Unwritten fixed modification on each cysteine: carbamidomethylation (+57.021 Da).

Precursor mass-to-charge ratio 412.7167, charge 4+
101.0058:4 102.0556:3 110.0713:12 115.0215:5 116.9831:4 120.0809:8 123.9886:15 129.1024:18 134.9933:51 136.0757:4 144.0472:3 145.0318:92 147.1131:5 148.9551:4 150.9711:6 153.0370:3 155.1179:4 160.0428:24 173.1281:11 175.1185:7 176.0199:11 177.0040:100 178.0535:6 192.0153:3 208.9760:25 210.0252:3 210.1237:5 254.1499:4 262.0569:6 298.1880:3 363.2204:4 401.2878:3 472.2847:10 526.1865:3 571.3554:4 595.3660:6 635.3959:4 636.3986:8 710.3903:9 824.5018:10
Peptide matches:
1. VDSHDAITVDGHLIR (prob. 0.90)
Monoisotopic mass: 1646.8376 Da; Precursor error: +0.0 ppm; Intensity explained: 8%; Bonds covered: 4 of 14; Precursor neutral mass: 1646.838 Da; Stretches of unproven order: V1-V9, G11-H12
Assignments: y1 at 175.1185; y3 at 401.2878; y5 at 595.3660; y5 2+ at 298.1880; y6 at 710.3903; H immonium at 110.0713

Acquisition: The protease here was trypsin. Data were collected on Orbitrap Fusion. Peaks come from MaxQuant's processed lists, in which most multiply charged fragments are given as 1+.